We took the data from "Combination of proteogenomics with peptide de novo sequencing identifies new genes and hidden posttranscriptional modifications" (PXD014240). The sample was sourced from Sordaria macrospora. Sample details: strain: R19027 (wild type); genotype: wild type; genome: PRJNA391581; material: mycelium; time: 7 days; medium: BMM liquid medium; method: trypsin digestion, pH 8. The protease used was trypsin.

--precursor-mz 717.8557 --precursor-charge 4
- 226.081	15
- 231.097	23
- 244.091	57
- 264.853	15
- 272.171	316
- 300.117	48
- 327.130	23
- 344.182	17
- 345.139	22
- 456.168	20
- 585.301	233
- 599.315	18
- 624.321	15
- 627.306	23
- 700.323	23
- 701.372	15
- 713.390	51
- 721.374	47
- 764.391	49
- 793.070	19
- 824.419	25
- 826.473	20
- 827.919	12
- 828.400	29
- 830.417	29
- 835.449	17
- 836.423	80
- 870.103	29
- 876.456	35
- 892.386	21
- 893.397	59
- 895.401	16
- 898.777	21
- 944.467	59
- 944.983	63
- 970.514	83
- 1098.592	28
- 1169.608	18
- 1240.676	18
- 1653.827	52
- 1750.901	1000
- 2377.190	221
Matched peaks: int. TE at 231.10, b3-H2O at 244.09, y2 at 272.17, b4-H2O at 345.14, y5 at 585.30, b14++ at 700.32, y21+++ at 701.37, y6 at 713.39, y24+++ at 793.07, y7 at 826.47, b28+++ at 898.78, y9 at 970.51, y10 at 1098.59, y11 at 1169.61, y12 at 1240.68, y17 at 1653.83, y18 at 1750.90, y24 at 2377.19
Rank 1: SSSTESSTTIHPPSSAAAAQGSLKPSEPR
How sure: 99%
Precursor error: +1.4 ppm
Explained intensity: 74%
Bond coverage: 14 of 28
Protein's organism: Sordaria macrospora
Observed mass: 2867.394 Da
Residues the ladder does not order: S1-E5, S6-T8, T9-H11, P13-S14, S15-A17, G21-S22, P25-E27